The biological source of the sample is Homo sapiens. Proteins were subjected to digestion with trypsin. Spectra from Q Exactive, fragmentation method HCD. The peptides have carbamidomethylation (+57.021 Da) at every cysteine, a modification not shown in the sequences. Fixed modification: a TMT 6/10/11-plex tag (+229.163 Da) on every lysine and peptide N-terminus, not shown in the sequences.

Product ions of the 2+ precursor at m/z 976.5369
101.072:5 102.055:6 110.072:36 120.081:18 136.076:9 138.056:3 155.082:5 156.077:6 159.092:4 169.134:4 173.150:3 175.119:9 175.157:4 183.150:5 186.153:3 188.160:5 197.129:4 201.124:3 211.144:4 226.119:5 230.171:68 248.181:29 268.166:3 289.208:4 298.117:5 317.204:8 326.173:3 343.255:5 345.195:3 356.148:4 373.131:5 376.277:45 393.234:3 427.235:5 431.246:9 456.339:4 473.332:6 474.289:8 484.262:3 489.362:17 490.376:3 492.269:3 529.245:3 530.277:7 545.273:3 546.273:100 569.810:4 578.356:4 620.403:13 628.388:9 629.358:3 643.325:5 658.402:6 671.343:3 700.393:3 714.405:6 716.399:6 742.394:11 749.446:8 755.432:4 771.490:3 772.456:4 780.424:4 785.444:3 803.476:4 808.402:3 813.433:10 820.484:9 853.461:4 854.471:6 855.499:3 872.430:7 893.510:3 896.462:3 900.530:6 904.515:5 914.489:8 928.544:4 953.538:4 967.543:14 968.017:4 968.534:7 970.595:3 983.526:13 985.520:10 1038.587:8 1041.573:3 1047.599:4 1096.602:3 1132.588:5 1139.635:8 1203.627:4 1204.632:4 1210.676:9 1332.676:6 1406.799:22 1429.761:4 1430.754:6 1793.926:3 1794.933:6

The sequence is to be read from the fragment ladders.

Since the precursor at m/z 976.5369 has charge 2+, its neutral mass is 1951.059 Da.

Series: y; read from: C-terminus; start: water plus a proton (19.018):
y1 376.277: +357.259 = K(+229.16)
y2 489.362: +113.085 = L/I
y3 620.403: +131.041 = M
y4 749.446: +129.043 = E
y5 820.484: +71.038 = A
y7 1038.587: +218.103 = possibly A + F
y8 1139.635: +101.048 = T
y9 1210.676: +71.041 = A
y11 1406.799: +196.123 = possibly P + V
Going from the last y ion to the whole peptide (MH+): 545.27 = a gap that this step does not resolve

Stepping through the b ions from the N-terminus, beginning from a proton (1.007):
b1 317.204: +316.197 = S with the terminal +229.16
b2 431.246: +114.042 = N
b3 546.273: +115.027 = D
b4 643.325: +97.052 = P
b5 742.394: +99.069 = V
b6 813.433: +71.039 = A
b7 914.489: +101.056 = T
b8 985.520: +71.031 = A
b9 1132.588: +147.068 = F
b10 1203.627: +71.039 = A
b11 1332.676: +129.049 = E
Delta (MH+ - H2O - last b): 601.38 = a gap that this step does not resolve

The peptide comes out as SNDPVATAFAEMLK, calculated mass 1951.049 Da. The masses do not tell L from I, so that choice is not read from the ladders.

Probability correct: 0.99
Peak labels: 102.055 imm. E, 120.081 imm. F, 169.134 PV-CO internal, 197.129 PV internal, 230.171 tag ion, 268.166 PVA internal, 289.208 a(1), 317.204 b(1), 376.277 y(1), 431.246 b(2), 489.362 y(2), 529.245 b(3)-NH3, 546.273 b(3), 620.403 y(3), 643.325 b(4), 714.405 a(5), 742.394 b(5), 749.446 y(4), 785.444 a(6), 813.433 b(6), 820.484 y(5), 914.489 b(7), 968.017 prec-NH3^2+, 985.520 b(8), 1038.587 y(7), 1132.588 b(9), 1139.635 y(8), 1203.627 b(10), 1204.632 b(10) 13C, 1210.676 y(9), 1332.676 b(11), 1406.799 y(11)